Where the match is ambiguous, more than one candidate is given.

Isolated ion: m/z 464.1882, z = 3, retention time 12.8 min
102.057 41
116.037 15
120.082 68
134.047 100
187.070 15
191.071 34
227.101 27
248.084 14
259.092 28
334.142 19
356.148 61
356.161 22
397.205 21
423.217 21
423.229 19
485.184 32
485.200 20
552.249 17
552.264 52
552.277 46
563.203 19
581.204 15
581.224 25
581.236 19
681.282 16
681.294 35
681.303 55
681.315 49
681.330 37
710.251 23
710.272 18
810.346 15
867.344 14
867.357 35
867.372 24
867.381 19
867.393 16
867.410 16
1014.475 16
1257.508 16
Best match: PVPEEEEGFEGGD
Certainty: firm, 99%
Other contenders: none close
Elemental formula: C59H83N13O26
Precursor mass error: -10.4 ppm
Intensity explained: 61%
Cleavages seen: 9 of 12
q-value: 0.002
Identified fragments: 102.057 (immonium E); 116.037 (y1-H2O); 120.082 (immonium F); 134.047 (y1); 187.070 (internal EG); 191.071 (y2); 227.101 (internal PE); 248.084 (y3); 259.092 (internal EE); 334.142 (internal EGF); 356.148 (internal PEE); 423.229 (b4); 485.184 (internal PEEE); 552.264 (b5); 563.203 (y6-H2O); 581.224 (y6); 681.315 (b6); 710.272 (y7); 810.346 (b7); 867.372 (b8); 1014.475 (b9); 1257.508 (b12)

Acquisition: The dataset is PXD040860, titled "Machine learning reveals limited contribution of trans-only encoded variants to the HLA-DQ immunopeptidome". Source organism: Homo sapiens. Conditions of this sample: run type: fraction series; strain: IHW09004; material: HLA-homozygous B lymphoblastoid cells; medium: RPMI with 15% fetal bovine serum and sodium pyruvate; extract: HLA-DQ-bound peptides (SPVL3 antibody affinity eluate); fraction: RP-HPLC fraction 18. The spectra come from peptides that were not subjected to protease digestion. Acquisition was done on TripleTOF 5600.